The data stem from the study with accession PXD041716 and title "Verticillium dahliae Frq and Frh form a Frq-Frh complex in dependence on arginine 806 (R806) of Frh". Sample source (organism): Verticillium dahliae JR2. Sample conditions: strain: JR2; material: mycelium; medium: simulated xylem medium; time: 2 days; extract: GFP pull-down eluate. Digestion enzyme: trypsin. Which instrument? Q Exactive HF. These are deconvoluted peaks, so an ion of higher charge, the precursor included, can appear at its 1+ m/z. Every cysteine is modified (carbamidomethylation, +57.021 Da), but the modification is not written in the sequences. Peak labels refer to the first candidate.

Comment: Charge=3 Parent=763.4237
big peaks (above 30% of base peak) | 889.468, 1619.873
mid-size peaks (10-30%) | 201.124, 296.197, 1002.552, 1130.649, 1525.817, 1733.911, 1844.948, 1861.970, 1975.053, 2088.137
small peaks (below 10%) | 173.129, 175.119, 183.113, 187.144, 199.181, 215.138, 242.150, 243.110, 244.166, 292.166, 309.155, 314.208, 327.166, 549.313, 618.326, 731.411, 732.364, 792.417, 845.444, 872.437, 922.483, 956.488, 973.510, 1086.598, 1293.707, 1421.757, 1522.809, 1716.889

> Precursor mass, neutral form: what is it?
Subtract 1.00728 from the m/z and multiply the result by 3: 2287.249 Da.

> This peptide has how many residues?
It contains 19 residues.

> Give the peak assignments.
173.129 a2, 175.119 y1, 183.113 b2-H2O, 187.144 internal TI-CO, 201.124 b2, 215.138 internal TI, 242.150 internal IQ, 243.110 internal QN, 292.166 internal YK, 296.197 b3-H2O, 309.155 internal PTQ-H2O, 314.208 b3, 327.166 internal PTQ, 549.313 y4, 618.326 internal PTQYK, 731.411 internal PTQYKI, 792.417 y6, 872.437 y7-NH3, 889.468 y7, 922.483 y15-H2O 2+, 1002.552 y8, 1130.649 y9, 1293.707 y10, 1421.757 y11, 1522.809 y12, 1619.873 y13, 1716.889 y14-NH3, 1733.911 y14, 1844.948 y15-NH3, 1861.970 y15, 1975.053 y16, 2088.137 y17

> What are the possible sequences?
{"VTIIQNPTQYKIPGWFLNR": "99%"}

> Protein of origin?
40S ribosomal protein S18 (BJF96_g1810, A0A2J8EQ20), residues 70 to 88.

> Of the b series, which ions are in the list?
b2 and b3.

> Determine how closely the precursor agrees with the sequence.
Compared with the calculated m/z (763.4232), the error amounts to +0.7 ppm.

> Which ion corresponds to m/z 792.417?
m/z 792.417 represents y6, namely the last 6 residues (GWFLNR), charge 1+.